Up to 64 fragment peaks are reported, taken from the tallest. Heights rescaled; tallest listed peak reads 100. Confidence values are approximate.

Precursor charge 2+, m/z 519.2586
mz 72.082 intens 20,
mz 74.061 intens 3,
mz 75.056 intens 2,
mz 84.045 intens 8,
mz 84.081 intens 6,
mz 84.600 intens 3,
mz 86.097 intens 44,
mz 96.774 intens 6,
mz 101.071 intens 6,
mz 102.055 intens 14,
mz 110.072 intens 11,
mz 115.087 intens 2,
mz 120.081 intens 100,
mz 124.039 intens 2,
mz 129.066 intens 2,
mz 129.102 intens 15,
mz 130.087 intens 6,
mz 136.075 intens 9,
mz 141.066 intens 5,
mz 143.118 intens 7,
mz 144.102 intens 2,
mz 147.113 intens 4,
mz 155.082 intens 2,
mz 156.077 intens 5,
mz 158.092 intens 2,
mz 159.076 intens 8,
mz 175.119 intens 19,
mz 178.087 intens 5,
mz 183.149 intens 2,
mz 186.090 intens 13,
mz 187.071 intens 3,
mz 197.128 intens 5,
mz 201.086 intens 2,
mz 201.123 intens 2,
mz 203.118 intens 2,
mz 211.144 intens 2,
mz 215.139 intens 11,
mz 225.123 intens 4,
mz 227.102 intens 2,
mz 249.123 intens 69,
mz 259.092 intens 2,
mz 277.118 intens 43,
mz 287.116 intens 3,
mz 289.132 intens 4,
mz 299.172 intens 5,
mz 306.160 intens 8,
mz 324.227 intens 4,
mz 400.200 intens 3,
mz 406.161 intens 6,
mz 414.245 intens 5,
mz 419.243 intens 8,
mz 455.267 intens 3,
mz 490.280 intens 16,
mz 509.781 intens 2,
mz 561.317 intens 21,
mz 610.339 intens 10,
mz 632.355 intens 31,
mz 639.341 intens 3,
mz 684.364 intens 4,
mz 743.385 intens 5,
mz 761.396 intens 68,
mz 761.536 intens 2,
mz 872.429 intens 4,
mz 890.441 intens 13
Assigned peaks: [(120.08, "imm. F"), (249.12, "a2"), (761.40, "y7"), (86.10, "imm. L/I"), (277.12, "b2"), (632.36, "y6"), (561.32, "y5"), (175.12, "y1"), (490.28, "y4"), (102.06, "imm. E"), (890.44, "y8"), (84.05, "imm. E-H2O"), (306.16, "y2"), (419.24, "y3"), (406.16, "b3"), (743.39, "y7-H2O"), (872.43, "y8-H2O"), (289.13, "y2-NH3"), (259.09, "internal EE"), (158.09, "y1-NH3"), (201.09, "internal EA")]
Match: FEEAAALMR
Reliability: confident
Formula: C45H72N12O14S; Precursor mass error: +1.4 ppm; Explained intensity: 69%; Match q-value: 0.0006; Order not shown by the fragments: none

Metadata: The proteins were cleaved with trypsin. Instrument and fragmentation method: Q Exactive, HCD.